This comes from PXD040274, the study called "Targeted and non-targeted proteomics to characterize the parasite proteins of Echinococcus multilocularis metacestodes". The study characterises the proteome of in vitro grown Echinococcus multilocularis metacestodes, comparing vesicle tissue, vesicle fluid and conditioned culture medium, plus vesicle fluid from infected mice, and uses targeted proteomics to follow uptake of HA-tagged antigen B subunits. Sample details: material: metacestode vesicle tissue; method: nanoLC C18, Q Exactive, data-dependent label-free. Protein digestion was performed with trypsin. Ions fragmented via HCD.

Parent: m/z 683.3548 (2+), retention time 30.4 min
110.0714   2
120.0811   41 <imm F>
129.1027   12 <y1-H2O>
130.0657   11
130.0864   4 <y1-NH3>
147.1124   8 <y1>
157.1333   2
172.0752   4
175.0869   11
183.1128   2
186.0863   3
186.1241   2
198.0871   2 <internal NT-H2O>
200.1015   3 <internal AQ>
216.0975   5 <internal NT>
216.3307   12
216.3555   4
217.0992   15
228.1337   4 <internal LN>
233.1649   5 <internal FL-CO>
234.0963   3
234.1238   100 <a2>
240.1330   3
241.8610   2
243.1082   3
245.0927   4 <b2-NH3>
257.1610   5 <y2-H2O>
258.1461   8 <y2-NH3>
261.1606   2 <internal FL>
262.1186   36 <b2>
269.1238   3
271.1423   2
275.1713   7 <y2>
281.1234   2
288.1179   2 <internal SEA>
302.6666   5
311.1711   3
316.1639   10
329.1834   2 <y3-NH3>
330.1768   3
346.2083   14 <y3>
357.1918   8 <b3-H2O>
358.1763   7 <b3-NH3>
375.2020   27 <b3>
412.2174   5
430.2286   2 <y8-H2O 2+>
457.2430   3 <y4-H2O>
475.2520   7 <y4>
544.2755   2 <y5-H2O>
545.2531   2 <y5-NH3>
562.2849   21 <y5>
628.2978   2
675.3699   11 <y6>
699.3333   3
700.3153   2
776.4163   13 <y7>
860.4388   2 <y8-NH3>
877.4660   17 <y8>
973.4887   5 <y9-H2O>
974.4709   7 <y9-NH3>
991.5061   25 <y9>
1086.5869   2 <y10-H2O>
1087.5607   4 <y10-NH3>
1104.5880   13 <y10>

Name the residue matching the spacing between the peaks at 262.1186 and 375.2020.
The residue matching the gap of 113.0834 is leucine or isoleucine (L/I), residue mass 113.0841.

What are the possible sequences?
NFLNTTLSEAQK (prob. 99%)

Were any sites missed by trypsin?
Count: 0.

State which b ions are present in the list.
b2 and b3.